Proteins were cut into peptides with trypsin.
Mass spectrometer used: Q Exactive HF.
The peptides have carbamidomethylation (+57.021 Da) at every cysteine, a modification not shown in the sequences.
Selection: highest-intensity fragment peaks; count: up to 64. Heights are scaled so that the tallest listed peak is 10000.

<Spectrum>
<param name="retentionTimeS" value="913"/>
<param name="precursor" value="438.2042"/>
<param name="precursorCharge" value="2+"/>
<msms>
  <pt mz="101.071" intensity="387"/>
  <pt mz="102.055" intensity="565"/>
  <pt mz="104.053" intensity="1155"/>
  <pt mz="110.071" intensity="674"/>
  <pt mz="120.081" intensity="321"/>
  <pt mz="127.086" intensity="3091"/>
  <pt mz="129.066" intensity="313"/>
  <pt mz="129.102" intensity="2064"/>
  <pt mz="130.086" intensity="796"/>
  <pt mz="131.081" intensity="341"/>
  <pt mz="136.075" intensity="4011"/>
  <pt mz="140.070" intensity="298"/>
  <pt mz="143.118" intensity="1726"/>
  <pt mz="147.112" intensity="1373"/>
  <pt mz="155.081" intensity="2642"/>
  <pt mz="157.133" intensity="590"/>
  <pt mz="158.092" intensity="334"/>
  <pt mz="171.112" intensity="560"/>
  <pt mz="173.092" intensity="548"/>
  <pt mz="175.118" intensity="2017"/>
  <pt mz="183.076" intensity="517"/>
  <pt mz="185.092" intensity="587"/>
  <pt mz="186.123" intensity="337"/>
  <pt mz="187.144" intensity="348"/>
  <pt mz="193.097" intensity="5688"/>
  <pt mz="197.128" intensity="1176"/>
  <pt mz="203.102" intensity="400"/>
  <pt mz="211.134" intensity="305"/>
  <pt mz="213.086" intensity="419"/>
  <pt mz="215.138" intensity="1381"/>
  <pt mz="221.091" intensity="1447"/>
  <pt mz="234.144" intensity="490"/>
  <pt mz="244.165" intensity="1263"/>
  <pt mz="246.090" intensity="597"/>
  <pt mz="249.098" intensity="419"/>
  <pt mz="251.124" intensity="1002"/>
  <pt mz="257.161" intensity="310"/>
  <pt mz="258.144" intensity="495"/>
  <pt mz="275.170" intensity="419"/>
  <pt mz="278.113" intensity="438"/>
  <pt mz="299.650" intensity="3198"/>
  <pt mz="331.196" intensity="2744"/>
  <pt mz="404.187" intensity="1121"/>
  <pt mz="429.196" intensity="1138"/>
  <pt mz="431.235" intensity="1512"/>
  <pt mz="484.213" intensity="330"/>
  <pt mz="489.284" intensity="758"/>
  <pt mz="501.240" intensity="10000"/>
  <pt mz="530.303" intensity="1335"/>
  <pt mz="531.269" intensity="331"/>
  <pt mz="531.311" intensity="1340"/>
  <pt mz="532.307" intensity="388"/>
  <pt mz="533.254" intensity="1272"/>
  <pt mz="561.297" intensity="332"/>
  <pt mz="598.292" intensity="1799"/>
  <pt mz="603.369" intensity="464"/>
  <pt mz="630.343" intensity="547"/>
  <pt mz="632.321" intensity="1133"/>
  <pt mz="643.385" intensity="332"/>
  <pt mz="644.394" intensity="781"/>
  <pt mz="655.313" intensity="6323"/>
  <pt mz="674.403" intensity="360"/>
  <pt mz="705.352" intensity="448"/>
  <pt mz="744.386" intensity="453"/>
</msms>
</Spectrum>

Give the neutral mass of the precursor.
874.394 Da, where the mass equals 2 times (m/z − 1.00728).

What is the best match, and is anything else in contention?
- GYGPPGGDR | 99%

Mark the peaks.
501.24 y5
655.31 y7
193.10 a2
136.08 imm. Y
299.65 y6++
127.09 int GP-CO
155.08 int GP
175.12 y1
598.29 y6
221.09 b2
429.20 parent-H2O++
404.19 y4
251.12 y5++
278.11 b3
158.09 y1-NH3
484.21 y5-NH3

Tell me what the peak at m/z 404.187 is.
m/z 404.187 = y4; the last 4 residues (GGDR), charge 1+.

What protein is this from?
RNA-binding motif protein, X chromosome-like (LOC116299044, A0A6P8I4P2, Actinia tenebrosa), residues 218 to 226.